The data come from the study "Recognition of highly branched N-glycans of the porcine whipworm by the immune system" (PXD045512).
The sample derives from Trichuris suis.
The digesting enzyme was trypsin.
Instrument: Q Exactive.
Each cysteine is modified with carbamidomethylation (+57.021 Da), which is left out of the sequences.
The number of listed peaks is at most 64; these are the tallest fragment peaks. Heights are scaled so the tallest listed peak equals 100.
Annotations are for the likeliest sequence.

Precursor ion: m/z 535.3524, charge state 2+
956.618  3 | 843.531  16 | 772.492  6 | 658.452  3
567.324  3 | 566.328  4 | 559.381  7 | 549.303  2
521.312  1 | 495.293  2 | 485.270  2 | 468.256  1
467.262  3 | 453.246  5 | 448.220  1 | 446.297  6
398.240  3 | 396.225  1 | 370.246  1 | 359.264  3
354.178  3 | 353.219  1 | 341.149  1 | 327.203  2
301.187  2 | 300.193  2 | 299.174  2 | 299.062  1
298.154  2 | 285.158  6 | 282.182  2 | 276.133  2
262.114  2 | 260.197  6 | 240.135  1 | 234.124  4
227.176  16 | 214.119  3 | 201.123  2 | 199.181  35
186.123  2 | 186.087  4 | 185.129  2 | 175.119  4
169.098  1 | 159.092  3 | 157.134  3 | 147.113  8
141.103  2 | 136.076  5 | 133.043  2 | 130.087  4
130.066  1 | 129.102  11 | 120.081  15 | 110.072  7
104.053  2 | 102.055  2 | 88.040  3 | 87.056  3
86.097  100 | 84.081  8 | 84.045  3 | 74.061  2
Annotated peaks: 147.11 y1 +K | 260.20 y2 +I | 359.26 y3 +V | 446.30 y4 +S | 559.38 y5 +L | 658.45 y6 +V | 772.49 y7 +N | 843.53 y8 +A | 956.62 y9 +L | 227.18 b2 +IL | 129.10 y1-H2O | 130.09 y1-NH3 | 199.18 a2 | 157.13 int. LA-CO | 185.13 int. LA | 186.09 int. AN | 186.12 int. NV-CO | 201.12 int. LS | 214.12 int. NV | 282.18 int. VLS-H2O | 285.16 int. ANV | 299.17 int. LAN | 300.19 int. VLS | 327.20 int. NVL | 398.24 int. LANV | 84.08 imm. K-NH3 | 86.10 imm. L/I | 87.06 imm. N
Candidates: {"ILANVLSVIK": 0.99}
PTMs: none
Chemical formula: C50H92N12O13
Intensity explained: 73%
Cleavages seen: 9 of 9
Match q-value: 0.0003
Stretches of unproven order: none